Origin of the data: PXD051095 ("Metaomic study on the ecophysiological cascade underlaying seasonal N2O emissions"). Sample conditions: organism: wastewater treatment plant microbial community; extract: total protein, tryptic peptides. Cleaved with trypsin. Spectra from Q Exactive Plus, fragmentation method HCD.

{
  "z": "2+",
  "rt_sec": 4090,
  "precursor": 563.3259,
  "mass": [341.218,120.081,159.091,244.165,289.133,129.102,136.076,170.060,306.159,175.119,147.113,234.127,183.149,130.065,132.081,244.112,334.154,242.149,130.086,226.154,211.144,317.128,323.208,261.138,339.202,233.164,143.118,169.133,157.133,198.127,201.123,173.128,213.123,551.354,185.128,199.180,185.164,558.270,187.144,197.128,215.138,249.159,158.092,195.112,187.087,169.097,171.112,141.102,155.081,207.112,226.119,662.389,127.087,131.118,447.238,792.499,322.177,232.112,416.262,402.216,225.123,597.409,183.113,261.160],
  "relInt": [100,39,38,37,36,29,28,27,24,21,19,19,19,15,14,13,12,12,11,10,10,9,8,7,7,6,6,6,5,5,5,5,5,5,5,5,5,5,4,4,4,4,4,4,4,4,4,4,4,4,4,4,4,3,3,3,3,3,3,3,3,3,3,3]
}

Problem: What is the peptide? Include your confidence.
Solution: {"WFLQPIPPK": 0.99}

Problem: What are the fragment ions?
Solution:
120.081  immonium F
129.102  y1-H2O
130.086  y1-NH3
147.113  y1
159.091  immonium W
183.149  internal PI-CO
195.112  internal PP
211.144  internal PI
226.119  internal QP
226.154  y2-H2O
233.164  internal FL-CO
242.149  internal LQ
244.165  y2
261.160  internal FL
306.159  a2
323.208  y3-H2O
334.154  b2
339.202  internal LQP
341.218  y3
447.238  b3
551.354  y5
558.270  b4-NH3
662.389  y6-NH3
792.499  y7

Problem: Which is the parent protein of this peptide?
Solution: Amino acid ABC transporter substrate-binding protein (CRU78_11745, A0A6A7RU83, Candidatus Accumulibacter), residues 269 to 277 (other genes whose proteins hold it: 5).

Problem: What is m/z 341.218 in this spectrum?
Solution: Assignment for m/z 341.218: y3, i.e. the last 3 residues (PPK), charge 1+.